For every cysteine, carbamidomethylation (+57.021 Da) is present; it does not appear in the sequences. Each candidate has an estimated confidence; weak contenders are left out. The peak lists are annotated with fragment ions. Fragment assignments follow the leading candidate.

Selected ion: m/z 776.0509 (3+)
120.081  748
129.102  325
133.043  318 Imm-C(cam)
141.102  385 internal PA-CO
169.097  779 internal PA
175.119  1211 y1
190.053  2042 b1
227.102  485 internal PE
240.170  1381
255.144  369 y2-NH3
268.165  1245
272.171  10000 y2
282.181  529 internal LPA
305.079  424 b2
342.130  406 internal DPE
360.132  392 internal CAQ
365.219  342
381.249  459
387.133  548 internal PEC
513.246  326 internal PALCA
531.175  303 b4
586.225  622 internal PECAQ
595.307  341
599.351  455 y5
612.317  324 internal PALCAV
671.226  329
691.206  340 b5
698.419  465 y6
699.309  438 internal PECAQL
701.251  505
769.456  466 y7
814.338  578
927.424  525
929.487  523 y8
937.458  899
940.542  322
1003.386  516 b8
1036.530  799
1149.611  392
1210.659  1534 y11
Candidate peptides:
1. (+42.01)-M(+15.99)DPECAQLLPALCAVLVDPR	99%
PTMs: acetylation on the N-terminus and oxidation on M1
Molecular formula: C99H164N26O32S3
Mass error: +6.1 ppm
Explained intensity: 72%
Backbone bonds with an ion: 12 of 19
Taxon: Homo sapiens
Precursor neutral mass: 2325.131 Da

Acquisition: Species sampled: Homo sapiens. Sample conditions: material: breast tumour tissue (FFPE) spiked with super-SILAC mix. The peptides come from proteins digested with trypsin. Fragmentation was done with HCD.